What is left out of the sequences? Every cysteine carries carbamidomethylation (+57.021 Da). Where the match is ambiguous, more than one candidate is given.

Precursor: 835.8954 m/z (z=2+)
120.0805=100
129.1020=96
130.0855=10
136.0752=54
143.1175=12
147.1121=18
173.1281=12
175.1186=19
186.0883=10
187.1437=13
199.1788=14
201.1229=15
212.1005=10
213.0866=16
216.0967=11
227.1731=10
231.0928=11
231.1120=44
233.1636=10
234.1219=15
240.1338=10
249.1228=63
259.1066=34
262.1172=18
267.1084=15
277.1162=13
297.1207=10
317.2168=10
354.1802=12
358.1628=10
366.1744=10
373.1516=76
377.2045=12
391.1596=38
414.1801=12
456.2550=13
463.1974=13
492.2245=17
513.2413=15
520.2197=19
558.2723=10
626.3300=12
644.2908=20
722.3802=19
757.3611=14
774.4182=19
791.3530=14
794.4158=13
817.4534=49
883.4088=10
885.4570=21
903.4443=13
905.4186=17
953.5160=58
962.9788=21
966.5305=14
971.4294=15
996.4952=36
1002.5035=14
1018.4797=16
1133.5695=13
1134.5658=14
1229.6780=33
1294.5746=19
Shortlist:
1. EFNFMVEHFLKET: 0.99
Modifications: none | Monoisotopic mass: 1669.7810 Da | Precursor error: -2.9 ppm | Explained intensity: 36% | Bonds covered: 6 of 12 | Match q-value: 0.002 | Source protein: BPHL (MEDL_25246, A0A8S3RQD6) | Location: 307-319 | Organism: Mytilus edulis | Neutral mass: 1669.776 Da | Residues whose order the peaks leave open: E1-F2, M5-V6, H8-L10, K11-T13
Interpreted peaks: 377.20 is y3+ | 774.42 is y6+ | 903.44 is y7+ | 1133.57 is y9+ | 277.12 is b2+ | 391.16 is b3+ | 1294.57 is b10+ | 885.46 is y7-H2O+ | 558.27 is y9-H2O++ | 259.11 is b2-H2O+ | 373.15 is b3-H2O+ | 520.22 is b4-H2O+ | 249.12 is a2+ | 366.17 is int. VEH | 492.22 is int. NFMV | 513.24 is int. VEHF | 120.08 is imm. F | 1134.57 is y9+ M+1

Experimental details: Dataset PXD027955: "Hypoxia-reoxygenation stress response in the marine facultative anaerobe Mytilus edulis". In terms of species, the sample is from Mytilus edulis. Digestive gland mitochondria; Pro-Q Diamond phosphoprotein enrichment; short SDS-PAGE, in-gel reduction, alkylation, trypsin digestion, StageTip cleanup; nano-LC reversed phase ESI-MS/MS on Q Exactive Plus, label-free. Sample conditions: material: digestive gland mitochondria; extract: phosphoprotein enrichment; treatment: hypoxia-reoxygenation (10 min anoxia, 15 min reoxygenation). Proteins were digested with trypsin.